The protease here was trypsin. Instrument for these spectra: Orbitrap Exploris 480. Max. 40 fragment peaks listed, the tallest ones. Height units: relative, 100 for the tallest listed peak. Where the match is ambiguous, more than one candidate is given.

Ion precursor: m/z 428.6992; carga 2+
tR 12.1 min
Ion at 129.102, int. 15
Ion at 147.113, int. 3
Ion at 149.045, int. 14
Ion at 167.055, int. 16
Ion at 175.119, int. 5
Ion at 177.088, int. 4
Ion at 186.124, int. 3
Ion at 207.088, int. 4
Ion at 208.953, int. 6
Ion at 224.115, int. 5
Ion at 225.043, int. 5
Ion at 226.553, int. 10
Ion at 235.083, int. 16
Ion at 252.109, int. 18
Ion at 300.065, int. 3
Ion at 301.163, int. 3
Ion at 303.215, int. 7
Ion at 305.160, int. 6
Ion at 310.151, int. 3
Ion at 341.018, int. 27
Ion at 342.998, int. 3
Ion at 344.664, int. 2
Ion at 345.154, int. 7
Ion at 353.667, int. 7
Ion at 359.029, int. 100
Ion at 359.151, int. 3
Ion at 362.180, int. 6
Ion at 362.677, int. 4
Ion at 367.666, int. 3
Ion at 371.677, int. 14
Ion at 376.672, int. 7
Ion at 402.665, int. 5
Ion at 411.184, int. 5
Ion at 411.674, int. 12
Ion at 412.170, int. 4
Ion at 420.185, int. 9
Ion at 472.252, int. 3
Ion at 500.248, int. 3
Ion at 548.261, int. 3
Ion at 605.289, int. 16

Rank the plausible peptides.
NHGKEGGAS
Match confidence: very high

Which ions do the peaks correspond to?
177.088 is y2 | 224.115 is a2 | 235.083 is b2-NH3 | 252.109 is b2 | 362.677 is y8-H2O^2 | 367.666 is b8-NH3^2 | 371.677 is y8^2 | 420.185 is prec-NH3^2 | 548.261 is y6 | 605.289 is y7

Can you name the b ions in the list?
b2.

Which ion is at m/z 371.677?
That peak, m/z 371.677, is y8^2: the last 8 residues (HGKEGGAS), charge 2+.

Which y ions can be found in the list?
y2, y6, y7 and y8.

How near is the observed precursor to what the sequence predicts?
m/z calculated: 428.6990. Resulting error: +0.4 ppm.